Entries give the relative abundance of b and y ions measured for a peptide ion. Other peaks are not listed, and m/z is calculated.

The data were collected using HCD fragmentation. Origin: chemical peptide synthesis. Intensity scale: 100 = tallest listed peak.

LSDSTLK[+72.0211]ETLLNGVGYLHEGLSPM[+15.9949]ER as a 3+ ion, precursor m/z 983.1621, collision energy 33
[1071.49,100] <y9>
[805.39,86] <y7>
[1404.66,80] <y12>
[1001.51,74] <y18(2+)>
[1066.03,69] <y19(2+)>
[934.43,62] <y8>
[635.28,59] <y5>
[548.25,58] <y4>
[837.90,58] <y15(2+)>
[894.44,57] <y16(2+)>
[1166.09,52] <y20(2+)>
[1184.57,51] <y10>
[316.15,45] <b3>
[175.12,44] <y1>
[702.83,37] <y12(2+)>
[201.12,36] <b2>
[504.23,35] <b5>
[780.88,31] <y14(2+)>
[1222.63,28] <y21(2+)>
[950.98,27] <y17(2+)>
[1560.75,26] <y14>
[536.25,23] <y9(2+)>
[617.31,20] <b6>
[1347.64,18] <y11>
[1674.79,18] <y15>
[817.43,18] <b7>
[403.18,17] <b4>
[304.16,13] <y2>
[592.79,12] <y10(2+)>
[674.32,12] <y11(2+)>
[1047.52,12] <b9>
[318.14,10] <y5(2+)>
[748.37,9] <y6>

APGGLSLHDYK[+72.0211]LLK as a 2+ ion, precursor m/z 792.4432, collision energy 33
[147.11,100] <y1>
[756.92,90] <y13(2+)>
[988.55,82] <y7>
[1188.66,65] <y9>
[260.20,57] <y2>
[1211.61,40] <b11>
[606.31,40] <b11(2+)>
[1415.79,39] <y12>
[169.10,38] <b2>
[851.49,38] <y6>
[283.14,33] <b4>
[736.46,31] <y5>
[708.40,30] <y12(2+)>
[373.28,30] <y3>
[1011.49,29] <b10>
[1324.69,28] <b12>
[1101.63,26] <y8>
[396.22,25] <b5>
[573.40,24] <y4>
[848.43,22] <b9>
[226.12,22] <b3>
[733.40,20] <b8>
[494.78,13] <y7(2+)>
[1437.77,13] <b13>
[483.26,13] <b6>
[651.38,12] <y10(2+)>
[679.89,12] <y11(2+)>
[662.85,12] <b12(2+)>
[596.34,9] <b7>

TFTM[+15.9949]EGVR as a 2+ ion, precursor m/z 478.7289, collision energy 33
[708.33,100] <y6>
[460.25,41] <y4>
[607.29,32] <y5>
[249.12,30] <b2>
[331.21,29] <y3>
[175.12,24] <y1>
[354.67,10] <y6(2+)>
[855.40,6] <y7>
[274.19,3] <y2>
[304.15,3] <y5(2+)>
[350.17,3] <b3>
[428.21,2] <y7(2+)>

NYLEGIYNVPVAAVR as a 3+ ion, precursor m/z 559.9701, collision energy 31
[612.38,100] <y6>
[306.70,25] <y6(2+)>
[278.11,20] <b2>
[416.26,19] <y4>
[515.33,11] <y5>
[175.12,9] <y1>
[690.35,9] <b6>
[391.20,9] <b3>
[577.26,5] <b5>
[988.56,4] <y9>
[520.24,3] <b4>
[967.45,3] <b8>
[825.49,3] <y8>
[711.45,3] <y7>
[345.22,2] <y3>
[1066.52,2] <b9>
[853.41,2] <b7>
[274.19,1] <y2>
[356.23,1] <y7(2+)>
[1158.66,1] <y11>
[782.43,1] <y14(2+)>
[1101.64,1] <y10>
[494.78,1] <y9(2+)>
[1287.71,1] <y12>

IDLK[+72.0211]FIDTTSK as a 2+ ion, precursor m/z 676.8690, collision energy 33
[811.42,100] <y7>
[229.12,89] <b2>
[147.11,59] <y1>
[664.35,48] <y6>
[436.24,47] <y4>
[551.27,44] <y5>
[234.14,33] <y2>
[335.19,25] <y3>
[1011.54,23] <y8>
[342.20,12] <b3>
[506.27,10] <y8(2+)>
[1239.65,7] <y10>
[1124.62,7] <y9>

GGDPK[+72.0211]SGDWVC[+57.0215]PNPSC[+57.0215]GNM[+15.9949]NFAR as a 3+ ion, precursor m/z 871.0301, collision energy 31
[527.25,100] <b5>
[825.37,88] <y7>
[1071.47,85] <b10>
[175.12,83] <y1>
[614.28,62] <b6>
[972.41,54] <b9>
[768.35,43] <y6>
[246.16,34] <y2>
[507.27,33] <y4>
[393.22,24] <y3>
[230.08,24] <b3>
[786.33,18] <b8>
[721.80,11] <b13(2+)>
[913.38,10] <y15(2+)>
[671.30,9] <b7>
[536.72,9] <y9(2+)>
[115.05,6] <b2>
[1277.53,6] <y22(2+)>
[654.30,5] <y5>
[1169.48,4] <y10>
[585.24,3] <y10(2+)>
[1191.51,2] <y20(2+)>
[336.15,2] <b7(2+)>
[1540.61,1] <y13>
[1072.43,1] <y9>

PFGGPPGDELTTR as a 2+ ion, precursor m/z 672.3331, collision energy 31
[1099.54,100] <y11>
[888.44,60] <y8>
[245.13,50] <b2>
[175.12,43] <y1>
[302.15,29] <b3>
[359.17,27] <b4>
[1042.52,23] <y10>
[1246.61,21] <y12>
[619.34,18] <y5>
[623.81,14] <y12(2+)>
[444.72,13] <y8(2+)>
[377.21,12] <y3>
[456.22,11] <b5>
[791.39,10] <y7>
[490.30,10] <y4>
[967.45,7] <b10>
[610.30,6] <b7>
[725.33,5] <b8>
[521.76,3] <y10(2+)>
[550.27,3] <y11(2+)>
[734.37,2] <y6>
[1068.50,1] <b11>
[1169.55,1] <b12>

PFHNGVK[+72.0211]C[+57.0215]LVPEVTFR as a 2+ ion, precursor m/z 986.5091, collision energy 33
[748.40,100] <y6>
[382.19,23] <b3>
[175.12,22] <y1>
[847.47,20] <y7>
[423.24,17] <y3>
[960.55,16] <y8>
[522.30,16] <y4>
[852.44,12] <b7>
[652.32,12] <b6>
[1476.79,11] <y12>
[496.23,9] <b4>
[553.25,7] <b5>
[322.19,7] <y2>